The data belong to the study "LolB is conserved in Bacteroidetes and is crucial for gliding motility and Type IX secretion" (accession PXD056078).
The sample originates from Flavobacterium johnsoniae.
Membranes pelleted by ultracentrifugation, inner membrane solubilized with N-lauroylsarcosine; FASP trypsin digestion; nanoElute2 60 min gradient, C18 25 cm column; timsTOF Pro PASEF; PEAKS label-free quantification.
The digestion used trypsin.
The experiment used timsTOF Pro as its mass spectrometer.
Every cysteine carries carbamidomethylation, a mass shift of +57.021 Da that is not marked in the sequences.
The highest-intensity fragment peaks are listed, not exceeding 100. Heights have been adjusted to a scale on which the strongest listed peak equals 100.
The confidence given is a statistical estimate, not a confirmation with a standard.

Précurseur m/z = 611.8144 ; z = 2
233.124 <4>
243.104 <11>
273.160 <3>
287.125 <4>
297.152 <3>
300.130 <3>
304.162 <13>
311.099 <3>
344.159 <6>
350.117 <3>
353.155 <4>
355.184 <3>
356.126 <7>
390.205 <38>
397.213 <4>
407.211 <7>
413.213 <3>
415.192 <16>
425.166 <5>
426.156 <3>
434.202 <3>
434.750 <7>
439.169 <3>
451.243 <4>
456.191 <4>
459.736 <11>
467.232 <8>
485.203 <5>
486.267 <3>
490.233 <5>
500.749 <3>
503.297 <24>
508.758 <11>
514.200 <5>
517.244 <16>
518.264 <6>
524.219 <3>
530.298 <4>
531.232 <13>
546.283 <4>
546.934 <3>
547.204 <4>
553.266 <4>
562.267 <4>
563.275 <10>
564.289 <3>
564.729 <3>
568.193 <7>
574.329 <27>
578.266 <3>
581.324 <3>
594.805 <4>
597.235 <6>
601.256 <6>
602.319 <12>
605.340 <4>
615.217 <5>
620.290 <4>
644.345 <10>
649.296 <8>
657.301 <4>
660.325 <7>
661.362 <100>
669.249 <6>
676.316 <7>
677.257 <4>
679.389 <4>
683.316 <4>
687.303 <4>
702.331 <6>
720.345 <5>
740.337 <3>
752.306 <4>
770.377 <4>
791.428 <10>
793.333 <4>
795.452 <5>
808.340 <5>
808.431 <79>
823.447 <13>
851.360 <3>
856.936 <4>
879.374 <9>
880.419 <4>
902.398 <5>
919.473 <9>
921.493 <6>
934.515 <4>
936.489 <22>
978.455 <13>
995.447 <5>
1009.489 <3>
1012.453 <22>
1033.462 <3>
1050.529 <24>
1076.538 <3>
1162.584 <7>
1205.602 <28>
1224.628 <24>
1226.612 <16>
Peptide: ATNQFSALSQR
ID confidence: 0.99
Modifications: none
Calculated monoisotopic mass: 1221.6102 Da
Explained intensity: 44%
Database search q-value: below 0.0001
Protein: Uncharacterized protein (SAMN05444388_11161, A0A1M5TBR5)
Taxon: Flavobacterium johnsoniae
Explained peaks:
390.205  y3
503.297  y4
574.329  y5
661.362  y6
808.431  y7
936.489  y8
1050.529  y9
415.192  b4
562.267  b5
649.296  b6
720.345  b7
486.267  y4-NH3
644.345  y6-NH3
919.473  y8-NH3
459.736  y8-H2O^2
702.331  b7-H2O
344.159  TNQ internal
434.202  QFSA internal